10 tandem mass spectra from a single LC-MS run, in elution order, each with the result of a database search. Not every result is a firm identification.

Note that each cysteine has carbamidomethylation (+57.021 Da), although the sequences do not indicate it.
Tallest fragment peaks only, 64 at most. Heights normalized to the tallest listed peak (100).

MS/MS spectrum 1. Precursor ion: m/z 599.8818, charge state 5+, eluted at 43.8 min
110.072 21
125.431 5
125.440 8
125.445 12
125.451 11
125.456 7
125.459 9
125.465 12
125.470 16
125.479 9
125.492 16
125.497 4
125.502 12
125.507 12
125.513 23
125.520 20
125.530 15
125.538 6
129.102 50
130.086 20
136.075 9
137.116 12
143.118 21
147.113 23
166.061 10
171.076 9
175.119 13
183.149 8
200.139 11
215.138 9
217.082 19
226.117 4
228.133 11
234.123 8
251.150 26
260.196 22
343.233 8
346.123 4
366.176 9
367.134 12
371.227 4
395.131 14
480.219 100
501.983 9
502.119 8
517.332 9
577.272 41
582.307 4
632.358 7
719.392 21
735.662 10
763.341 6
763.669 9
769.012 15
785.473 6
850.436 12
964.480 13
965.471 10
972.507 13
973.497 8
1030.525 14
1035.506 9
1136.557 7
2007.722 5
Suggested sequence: LHDNPLTDENKEHEADTANMSDKELK as its M+1 isotope
Confidence in the match: highly likely
Species: Homo sapiens; Precursor neutral mass: 2994.373 Da (M+1 peak)
Fragment assignments:
mz,ion
110.072,H immonium
129.102,y1-H2O
130.086,y1-NH3
147.113,y1
215.138,internal-LT
217.082,internal-TD
251.150,b2
260.196,y2
346.123,internal-TDE
366.176,b3
367.134,internal-HDN
371.227,y3-H2O
480.219,b4
517.332,y4
577.272,b5
632.358,y5
719.392,y6
769.012,y20³⁺
850.436,y7
964.480,y8
1035.506,y9
1136.557,y10

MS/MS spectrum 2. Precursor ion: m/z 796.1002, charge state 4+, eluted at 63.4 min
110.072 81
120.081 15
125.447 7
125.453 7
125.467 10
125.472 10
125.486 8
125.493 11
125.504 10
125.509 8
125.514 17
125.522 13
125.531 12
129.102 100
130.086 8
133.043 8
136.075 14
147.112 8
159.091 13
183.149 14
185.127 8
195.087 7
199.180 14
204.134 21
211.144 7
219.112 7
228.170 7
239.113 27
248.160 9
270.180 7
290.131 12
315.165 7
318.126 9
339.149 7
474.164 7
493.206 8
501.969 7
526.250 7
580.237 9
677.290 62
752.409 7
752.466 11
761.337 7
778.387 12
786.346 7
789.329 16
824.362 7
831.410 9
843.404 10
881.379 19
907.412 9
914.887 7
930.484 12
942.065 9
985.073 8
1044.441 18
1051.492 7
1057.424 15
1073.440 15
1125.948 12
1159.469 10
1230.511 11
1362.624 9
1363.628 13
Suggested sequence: KVMWNTAVHSEFMHDHADYGFPSCEGK as its M+1 isotope
Confidence in the match: highly likely
Species: Homo sapiens; Precursor neutral mass: 3180.372 Da (M+1 peak)
Fragment assignments:
mz,ion
110.072,H immonium
120.081,F immonium
129.102,y1-H2O
130.086,y1-NH3
133.043,C(cam) immonium
136.075,Y immonium
147.112,y1
159.091,W immonium
204.134,y2
211.144,b2-NH3
228.170,b2
290.131,internal-MW-CO
315.165,y3-H2O
318.126,internal-MW
339.149,y6²⁺
474.164,internal-PSCE
493.206,y4
580.237,y5
677.290,y6
786.346,b20³⁺
824.362,y7
831.410,b7
881.379,y8
907.412,b15²⁺
930.484,b8
985.073,y25³⁺
1044.441,y9
1057.424,y18²⁺
1125.948,y19²⁺
1159.469,y10
1230.511,y11

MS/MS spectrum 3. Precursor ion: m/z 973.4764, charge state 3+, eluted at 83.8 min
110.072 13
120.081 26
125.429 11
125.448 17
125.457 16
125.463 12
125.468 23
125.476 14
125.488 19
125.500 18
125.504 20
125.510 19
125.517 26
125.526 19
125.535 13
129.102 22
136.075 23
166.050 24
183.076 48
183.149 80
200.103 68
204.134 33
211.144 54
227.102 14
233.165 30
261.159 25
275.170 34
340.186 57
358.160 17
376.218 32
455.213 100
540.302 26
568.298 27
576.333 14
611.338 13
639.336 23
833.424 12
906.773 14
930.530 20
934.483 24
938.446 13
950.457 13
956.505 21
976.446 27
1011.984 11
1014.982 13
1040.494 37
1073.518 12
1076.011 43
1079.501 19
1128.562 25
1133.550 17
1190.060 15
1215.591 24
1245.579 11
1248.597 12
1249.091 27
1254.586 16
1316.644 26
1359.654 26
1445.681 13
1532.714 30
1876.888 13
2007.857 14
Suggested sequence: AQPLEDLAGFTELSETSGHTQESLTAGK as its M+1 isotope
Confidence in the match: highly likely
Species: Homo sapiens; Precursor neutral mass: 2917.407 Da (M+1 peak)
Fragment assignments:
mz,ion
110.072,H immonium
120.081,F immonium
129.102,y1-H2O
183.076,b2-NH3
200.103,b2
204.134,y2
275.170,y3
340.186,internal-PLE
358.160,internal-LED
376.218,y4
455.213,internal-PLED
568.298,internal-PLEDL
576.333,y6
639.336,internal-PLEDLA
906.773,y26³⁺
934.483,y9
938.446,y18²⁺
1011.984,y19²⁺
1040.494,y20²⁺
1076.011,y21²⁺
1128.562,y11
1190.060,y23²⁺
1215.591,y12
1245.579,y24-H2O²⁺
1254.586,y24²⁺
1316.644,y13
1359.654,y26²⁺
1445.681,y14
1532.714,y15

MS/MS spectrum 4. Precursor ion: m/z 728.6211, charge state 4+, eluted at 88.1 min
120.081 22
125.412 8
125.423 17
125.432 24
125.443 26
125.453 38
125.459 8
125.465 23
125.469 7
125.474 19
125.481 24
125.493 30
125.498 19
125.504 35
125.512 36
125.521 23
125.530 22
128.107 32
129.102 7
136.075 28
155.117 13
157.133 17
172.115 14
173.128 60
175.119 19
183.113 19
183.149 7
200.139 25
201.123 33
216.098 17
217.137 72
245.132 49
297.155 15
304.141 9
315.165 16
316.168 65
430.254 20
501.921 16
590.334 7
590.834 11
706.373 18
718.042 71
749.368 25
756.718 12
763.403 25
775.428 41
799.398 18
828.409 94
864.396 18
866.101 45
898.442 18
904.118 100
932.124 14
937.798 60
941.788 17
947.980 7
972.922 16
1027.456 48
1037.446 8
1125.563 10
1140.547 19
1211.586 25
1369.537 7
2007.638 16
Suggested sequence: VTNLSEDTRETDLQELFRPFGSISR as its M+1 isotope
Confidence in the match: highly likely
Species: Homo sapiens; Precursor neutral mass: 2910.455 Da (M+1 peak)
Fragment assignments:
mz,ion
120.081,F immonium
173.128,a2
175.119,y1
183.113,b2-H2O
201.123,b2
297.155,b3-H2O
315.165,b3
590.334,y10²⁺
590.834,y10²⁺+i
718.042,y18³⁺
763.403,y7
775.428,y13²⁺
799.398,y20³⁺
828.409,y21³⁺
866.101,y22³⁺
904.118,y23³⁺
937.798,y24³⁺
947.980,y16²⁺
1125.563,y19-NH3²⁺

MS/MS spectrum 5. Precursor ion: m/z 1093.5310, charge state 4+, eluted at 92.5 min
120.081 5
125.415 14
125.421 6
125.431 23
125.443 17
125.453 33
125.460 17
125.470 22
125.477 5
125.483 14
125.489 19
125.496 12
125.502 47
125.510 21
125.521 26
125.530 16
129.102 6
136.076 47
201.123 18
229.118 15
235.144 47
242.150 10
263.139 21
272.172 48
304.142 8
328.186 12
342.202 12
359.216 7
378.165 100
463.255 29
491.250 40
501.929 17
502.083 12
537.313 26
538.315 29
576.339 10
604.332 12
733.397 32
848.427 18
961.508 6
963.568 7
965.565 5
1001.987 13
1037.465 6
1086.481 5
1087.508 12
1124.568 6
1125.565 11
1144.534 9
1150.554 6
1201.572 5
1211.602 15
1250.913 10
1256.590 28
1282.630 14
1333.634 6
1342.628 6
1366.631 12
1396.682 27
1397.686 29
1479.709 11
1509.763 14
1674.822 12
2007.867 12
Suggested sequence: YVDILPYDYNRVELSEINGDAGSNYINASYIDGFKEPR as its M+1 isotope
Confidence in the match: highly likely
Species: Homo sapiens; Precursor neutral mass: 4370.095 Da (M+1 peak)
Fragment assignments:
mz,ion
120.081,F immonium
136.076,Y immonium
201.123,internal-LS
229.118,internal-DI
235.144,a2
263.139,b2
272.172,y2
328.186,internal-VDI
342.202,internal-DIL
378.165,b3
463.255,a4
491.250,b4
576.339,a5
604.332,b5
733.397,y6
848.427,y7
961.508,y8
1087.508,y20²⁺
1124.568,y9
1125.565,y9+i
1144.534,y21²⁺
1211.602,y10
1256.590,b10
1282.630,y11
1396.682,y12
1397.686,y12+i
1479.709,y27²⁺
1509.763,y13

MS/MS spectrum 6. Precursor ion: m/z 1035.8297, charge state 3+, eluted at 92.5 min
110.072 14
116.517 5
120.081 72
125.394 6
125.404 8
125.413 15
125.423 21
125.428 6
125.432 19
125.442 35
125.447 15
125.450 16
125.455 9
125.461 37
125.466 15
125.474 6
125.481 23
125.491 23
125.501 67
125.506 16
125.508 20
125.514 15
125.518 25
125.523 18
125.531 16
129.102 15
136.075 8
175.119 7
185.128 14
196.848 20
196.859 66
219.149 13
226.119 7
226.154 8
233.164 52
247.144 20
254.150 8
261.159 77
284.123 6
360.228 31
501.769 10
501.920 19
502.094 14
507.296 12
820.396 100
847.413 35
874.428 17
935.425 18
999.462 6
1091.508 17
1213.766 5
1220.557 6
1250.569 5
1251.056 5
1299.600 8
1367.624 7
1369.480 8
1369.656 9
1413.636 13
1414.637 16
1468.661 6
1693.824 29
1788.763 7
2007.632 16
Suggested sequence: FLVFVANFDENDPKTFEGVDPQTTSMR as its M+1 isotope
Confidence in the match: highly likely
Species: Homo sapiens; Precursor neutral mass: 3104.467 Da (M+1 peak)
Fragment assignments:
mz,ion
120.081,F immonium
175.119,y1
233.164,a2
261.159,b2
360.228,b3
507.296,b4
820.396,y7
847.413,y15²⁺
935.425,y8
1091.508,y10
1220.557,y11
1299.600,y23²⁺
1367.624,y12
1468.661,y13
1693.824,y15

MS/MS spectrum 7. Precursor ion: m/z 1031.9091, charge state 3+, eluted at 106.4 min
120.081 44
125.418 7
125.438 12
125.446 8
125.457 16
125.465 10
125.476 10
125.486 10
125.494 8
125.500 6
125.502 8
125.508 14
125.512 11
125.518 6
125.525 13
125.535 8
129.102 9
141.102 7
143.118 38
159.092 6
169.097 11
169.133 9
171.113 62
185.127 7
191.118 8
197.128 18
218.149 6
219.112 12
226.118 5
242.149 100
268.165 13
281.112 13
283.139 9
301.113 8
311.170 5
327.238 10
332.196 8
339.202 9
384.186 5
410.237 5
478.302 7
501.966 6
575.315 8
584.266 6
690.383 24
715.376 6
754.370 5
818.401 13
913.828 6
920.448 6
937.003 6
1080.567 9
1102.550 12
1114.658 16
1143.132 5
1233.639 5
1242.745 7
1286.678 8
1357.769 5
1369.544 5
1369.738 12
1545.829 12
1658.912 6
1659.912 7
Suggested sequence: GIALPANTAEGLLNVIGMDKPLTLPDFLAK as its M+1 isotope
Confidence in the match: highly likely
Species: Homo sapiens; Precursor neutral mass: 3092.705 Da (M+1 peak)
Fragment assignments:
mz,ion
120.081,F immonium
129.102,y1-H2O
141.102,internal-PA-CO
143.118,a2
169.097,internal-PA
171.113,b2
185.127,internal-IA
218.149,y2
242.149,b3
283.139,internal-PAN
332.196,internal-FLA
384.186,internal-PANT
478.302,y4
575.315,y5-H2O
584.266,internal-PANTAE
690.383,y6
1114.658,y10
1242.745,y11
1357.769,y12
1369.738,y26²⁺
1545.829,y14
1658.912,y15
1659.912,y15+i

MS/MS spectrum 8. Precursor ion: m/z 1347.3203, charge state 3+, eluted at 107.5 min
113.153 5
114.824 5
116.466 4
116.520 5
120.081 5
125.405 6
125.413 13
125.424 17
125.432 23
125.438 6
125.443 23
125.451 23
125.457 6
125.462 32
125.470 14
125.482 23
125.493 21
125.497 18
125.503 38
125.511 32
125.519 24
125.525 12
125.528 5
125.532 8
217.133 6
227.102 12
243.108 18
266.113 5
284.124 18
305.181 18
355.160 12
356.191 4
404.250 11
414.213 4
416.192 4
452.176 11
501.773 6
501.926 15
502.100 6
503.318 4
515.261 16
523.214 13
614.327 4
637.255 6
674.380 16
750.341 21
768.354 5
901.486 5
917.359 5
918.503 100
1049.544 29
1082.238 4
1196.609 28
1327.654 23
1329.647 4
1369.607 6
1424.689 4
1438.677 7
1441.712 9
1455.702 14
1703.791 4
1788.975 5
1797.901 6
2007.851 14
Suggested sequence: EGPEGANLFIYHLPQEFGDQDLLQMFMPFGNVVSAK as its M+1 isotope
Confidence in the match: highly likely
Species: Homo sapiens; Precursor neutral mass: 4038.939 Da (M+1 peak)
Fragment assignments:
mz,ion
120.081,F immonium
227.102,internal-PE
243.108,internal-GAN
266.113,b3-H2O
284.124,b3
305.181,y3
355.160,internal-PQE
356.191,internal-GANL
404.250,y4
414.213,internal-IYH
416.192,internal-PFGN
452.176,b5-H2O
503.318,y5
515.261,internal-PFGNV
523.214,b6-H2O
614.327,internal-PFGNVV
637.255,b7-H2O
674.380,y7
750.341,b8-H2O
768.354,b8
918.503,y9
1049.544,y10
1196.609,y11
1327.654,y12
1424.689,y25²⁺
1438.677,y13-NH3
1441.712,b13
1455.702,y13

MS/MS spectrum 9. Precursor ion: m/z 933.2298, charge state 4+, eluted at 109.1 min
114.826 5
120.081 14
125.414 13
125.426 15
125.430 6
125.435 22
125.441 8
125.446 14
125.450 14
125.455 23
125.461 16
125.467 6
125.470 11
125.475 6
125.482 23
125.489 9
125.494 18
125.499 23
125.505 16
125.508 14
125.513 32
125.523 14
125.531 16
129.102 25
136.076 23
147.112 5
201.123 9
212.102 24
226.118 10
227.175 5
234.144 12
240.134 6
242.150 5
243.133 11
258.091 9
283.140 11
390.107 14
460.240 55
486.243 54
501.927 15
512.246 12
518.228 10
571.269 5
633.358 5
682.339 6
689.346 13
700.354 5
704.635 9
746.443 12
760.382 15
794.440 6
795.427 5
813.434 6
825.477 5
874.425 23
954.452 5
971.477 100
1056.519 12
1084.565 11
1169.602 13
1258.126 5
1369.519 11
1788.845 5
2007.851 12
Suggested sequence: EKIEAELQDICNDVLELLDKYLIPNATQPESK as its M+1 isotope
Confidence in the match: highly likely
Species: Homo sapiens; Precursor neutral mass: 3728.890 Da (M+1 peak)
Fragment assignments:
mz,ion
129.102,y1-H2O
136.076,Y immonium
147.112,y1
212.102,internal-PN
226.118,internal-QP
227.175,internal-LL
234.144,y2
240.134,b2-H2O
242.150,internal-LQ
243.133,internal-IE
283.140,internal-PNA
390.107,internal-CND
460.240,y4
486.243,y9²⁺
512.246,internal-PNATQ
571.269,y5-NH3
682.339,b6-H2O
689.346,y6
700.354,b6
760.382,y7
795.427,b7-H2O
813.434,b7
874.425,y8
954.452,y9-NH3
971.477,y9
1056.519,b9
1084.565,y10
1169.602,b10
1258.126,b21-NH3²⁺

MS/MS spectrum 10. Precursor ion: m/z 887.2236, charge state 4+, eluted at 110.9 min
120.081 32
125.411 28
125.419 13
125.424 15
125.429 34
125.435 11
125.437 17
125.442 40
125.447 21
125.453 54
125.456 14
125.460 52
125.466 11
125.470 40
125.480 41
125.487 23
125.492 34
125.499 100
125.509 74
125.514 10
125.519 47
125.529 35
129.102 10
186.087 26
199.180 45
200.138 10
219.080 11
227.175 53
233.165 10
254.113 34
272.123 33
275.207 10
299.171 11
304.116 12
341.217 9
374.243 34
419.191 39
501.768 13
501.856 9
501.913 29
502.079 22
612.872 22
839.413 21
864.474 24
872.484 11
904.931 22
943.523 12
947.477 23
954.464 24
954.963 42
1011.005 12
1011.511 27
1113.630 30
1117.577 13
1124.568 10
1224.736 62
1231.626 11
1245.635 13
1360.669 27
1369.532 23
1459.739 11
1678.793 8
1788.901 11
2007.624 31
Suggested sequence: ILFLGAGEAALGIANLIVMSMVENGLSEQEAQKK as its M+1 isotope
Confidence in the match: more likely than not
Could also be: ILFLGAGEAALGIAN(deam)LIVMSMVENGLSEQEAQKK - less likely
The extra dalton could be deamidation or an isotope peak.
Species: Homo sapiens; Precursor neutral mass: 3544.865 Da (M+1 peak)
Fragment assignments, assuming the first:
mz,ion
120.081,F immonium
129.102,y1-H2O
186.087,internal-GAG
199.180,a2
227.175,b2
254.113,internal-EAA-H2O
272.123,internal-EAA
275.207,y2
299.171,internal-IAN
341.217,internal-NLI
374.243,b3
839.413,y15²⁺
872.484,b9
904.931,y16²⁺
943.523,b10
947.477,y8
954.464,y17²⁺
954.963,y17²⁺+i
1011.005,y18²⁺
1011.511,y18²⁺+i
1113.630,b12
1117.577,y10
1124.568,y20²⁺
1231.626,y11
1360.669,y12
1459.739,y13

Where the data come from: Organism of origin: Homo sapiens. The study asks how HSP90 inhibition kills Burkitt lymphoma cells, after a compound screen across 17 Burkitt lymphoma cell lines. Global proteome and phosphotyrosine profiling were done in Burkitt lymphoma lines (Daudi, DG75) treated with an HSP90 inhibitor, and in cells expressing constitutively active TEL-SYK. Experimental condition: material: Burkitt lymphoma cells; extract: whole proteome; method: Q Exactive LC-MS/MS. Protein digestion was performed with trypsin. Fragmented by HCD.